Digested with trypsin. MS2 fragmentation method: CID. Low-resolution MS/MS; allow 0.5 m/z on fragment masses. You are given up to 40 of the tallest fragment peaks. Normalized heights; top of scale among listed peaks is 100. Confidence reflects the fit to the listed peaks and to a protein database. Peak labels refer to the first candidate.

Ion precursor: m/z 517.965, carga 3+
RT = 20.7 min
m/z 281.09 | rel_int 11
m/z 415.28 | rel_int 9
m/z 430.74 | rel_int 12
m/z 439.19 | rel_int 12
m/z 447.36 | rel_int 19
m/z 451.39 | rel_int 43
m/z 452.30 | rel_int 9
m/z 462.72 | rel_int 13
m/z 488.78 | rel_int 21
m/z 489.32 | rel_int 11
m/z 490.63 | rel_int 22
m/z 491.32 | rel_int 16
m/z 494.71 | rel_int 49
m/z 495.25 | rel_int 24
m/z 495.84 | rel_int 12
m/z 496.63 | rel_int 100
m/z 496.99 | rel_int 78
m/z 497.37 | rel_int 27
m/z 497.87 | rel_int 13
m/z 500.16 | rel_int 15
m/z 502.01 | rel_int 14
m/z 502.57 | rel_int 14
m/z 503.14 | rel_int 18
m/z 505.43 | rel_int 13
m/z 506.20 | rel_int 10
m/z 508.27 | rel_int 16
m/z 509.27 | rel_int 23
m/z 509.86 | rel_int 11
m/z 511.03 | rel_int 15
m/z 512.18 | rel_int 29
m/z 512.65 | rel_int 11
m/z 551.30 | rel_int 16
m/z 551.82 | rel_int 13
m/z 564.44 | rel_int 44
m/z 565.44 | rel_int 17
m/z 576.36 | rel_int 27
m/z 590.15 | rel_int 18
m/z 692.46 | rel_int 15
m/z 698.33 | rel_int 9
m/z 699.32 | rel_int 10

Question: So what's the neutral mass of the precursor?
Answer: Applying (m/z − 1.00728) × 3 yields 1550.873 Da.

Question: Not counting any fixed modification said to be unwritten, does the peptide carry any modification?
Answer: Yes, the following: a TMTpro tag on the N-terminus, oxidation on M4 and a TMTpro tag on K8.

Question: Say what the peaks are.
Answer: y1 451.39; y2 564.44; y3 692.46; y4 2+ 415.28; y5 2+ 488.78; b2 447.36; b3 576.36; b5 2+ 430.74; b6 2+ 494.71; b7 2+ 551.30; y1 M+1 452.30; y2 M+1 565.44

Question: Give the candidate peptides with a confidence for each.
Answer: (tmtpro)-AAEM(ox)HQLK(tmtpro)
How sure: 0.99

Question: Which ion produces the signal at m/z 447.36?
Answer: m/z 447.36, ion b2, the first 2 residues (AA), charge 1+.